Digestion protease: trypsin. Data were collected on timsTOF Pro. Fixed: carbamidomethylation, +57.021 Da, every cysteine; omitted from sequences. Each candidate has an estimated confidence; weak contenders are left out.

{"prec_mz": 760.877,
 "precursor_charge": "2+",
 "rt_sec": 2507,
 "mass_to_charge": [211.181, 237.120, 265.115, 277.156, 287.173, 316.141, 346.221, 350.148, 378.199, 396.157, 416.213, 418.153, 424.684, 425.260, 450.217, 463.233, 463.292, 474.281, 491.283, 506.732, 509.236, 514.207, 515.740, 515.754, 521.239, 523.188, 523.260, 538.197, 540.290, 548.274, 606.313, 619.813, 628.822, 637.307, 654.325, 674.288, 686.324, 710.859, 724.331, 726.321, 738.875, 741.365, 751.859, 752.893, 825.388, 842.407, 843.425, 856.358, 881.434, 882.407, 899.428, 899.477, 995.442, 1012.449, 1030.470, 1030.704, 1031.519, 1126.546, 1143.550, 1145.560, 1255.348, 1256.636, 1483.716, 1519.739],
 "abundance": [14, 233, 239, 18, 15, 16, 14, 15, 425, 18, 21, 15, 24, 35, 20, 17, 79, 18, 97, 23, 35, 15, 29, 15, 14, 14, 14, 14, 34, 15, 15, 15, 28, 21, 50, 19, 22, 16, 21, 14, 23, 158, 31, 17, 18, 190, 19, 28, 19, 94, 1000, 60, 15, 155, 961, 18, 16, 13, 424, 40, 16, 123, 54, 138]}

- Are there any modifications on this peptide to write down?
  No, there is none to report.

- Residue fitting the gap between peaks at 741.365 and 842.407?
  Observed 101.042, residue mass 101.048, matched to threonine (T).

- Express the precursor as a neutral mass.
  1519.739 Da, obtained as 2 × (m/z − 1.00728).

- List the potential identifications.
  TYLIMGTSNDIHR (prob. 0.99)

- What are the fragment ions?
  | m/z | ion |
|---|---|
| 237.120 | a2 |
| 265.115 | b2 |
| 277.156 | int(YL) |
| 378.199 | b3 |
| 418.153 | int(TSND) |
| 425.260 | y3 |
| 450.217 | y8^2+ |
| 463.292 | a4 |
| 491.283 | b4 |
| 506.732 | y9-18^2+ |
| 515.740 | y9^2+ |
| 523.260 | y4-17 |
| 540.290 | y4 |
| 619.813 | y11-18^2+ |
| 628.822 | y11^2+ |
| 637.307 | y5-17 |
| 654.325 | y5 |
| 724.331 | y6-17 |
| 741.365 | y6 |
| 825.388 | y7-17 |
| 842.407 | y7 |
| 882.407 | y8-17 |
| 899.428 | y8 |
| 1012.449 | y9-18 |
| 1030.470 | y9 |
| 1143.550 | y10 |
| 1256.636 | y11 |